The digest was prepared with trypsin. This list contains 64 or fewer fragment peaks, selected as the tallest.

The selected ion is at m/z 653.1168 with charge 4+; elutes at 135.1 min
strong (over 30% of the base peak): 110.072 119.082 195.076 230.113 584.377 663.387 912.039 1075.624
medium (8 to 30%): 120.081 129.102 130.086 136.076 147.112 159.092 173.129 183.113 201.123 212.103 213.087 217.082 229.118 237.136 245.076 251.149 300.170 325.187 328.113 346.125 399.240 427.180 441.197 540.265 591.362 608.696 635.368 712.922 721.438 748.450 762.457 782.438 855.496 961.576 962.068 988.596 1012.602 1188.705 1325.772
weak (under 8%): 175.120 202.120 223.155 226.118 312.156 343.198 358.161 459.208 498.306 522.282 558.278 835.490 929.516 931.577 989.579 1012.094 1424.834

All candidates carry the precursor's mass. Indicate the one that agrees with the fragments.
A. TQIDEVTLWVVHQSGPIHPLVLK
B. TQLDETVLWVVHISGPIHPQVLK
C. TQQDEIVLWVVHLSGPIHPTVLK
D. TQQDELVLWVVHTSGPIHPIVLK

The peptide is TQLDETVLWVVHISGPIHPQVLK (B).

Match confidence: almost certain
Fragment annotation:
| m/z | ion |
|---|---|
| 110.072 | imm. H |
| 129.102 | y1-H2O |
| 130.086 | y1-NH3 |
| 147.112 | y1 |
| 159.092 | imm. W |
| 173.129 | internal-TV-CO |
| 183.113 | internal-TV-H2O |
| 201.123 | internal-TV |
| 202.120 | a2 |
| 212.103 | b2-H2O |
| 213.087 | b2-NH3 |
| 217.082 | internal-DE-CO |
| 223.155 | internal-HI-CO |
| 226.118 | internal-PQ |
| 229.118 | internal-LD |
| 230.113 | b2 |
| 237.136 | internal-VH |
| 245.076 | internal-DE |
| 251.149 | internal-HI |
| 300.170 | internal-LW |
| 325.187 | b3-H2O |
| 328.113 | internal-DET-H2O |
| 343.198 | b3 |
| 346.125 | internal-DET |
| 358.161 | internal-LDE |
| 399.240 | internal-VLW |
| 441.197 | b4-NH3 |
| 459.208 | internal-LDET |
| 498.306 | internal-VLWV |
| 522.282 | internal-WVVH |
| 584.377 | y5 |
| 663.387 | y12 2+ |
| 712.922 | y13 2+ |
| 721.438 | y6 |
| 762.457 | y14 2+ |
| 855.496 | y15 2+ |
| 912.039 | y16 2+ |
| 931.577 | y8 |
| 961.576 | y17 2+ |
| 988.596 | y9 |
| 1012.094 | y18 2+ |
| 1012.602 | y18 2+ M+1 |
| 1075.624 | y10 |
| 1188.705 | y11 |
| 1325.772 | y12 |
| 1424.834 | y13 |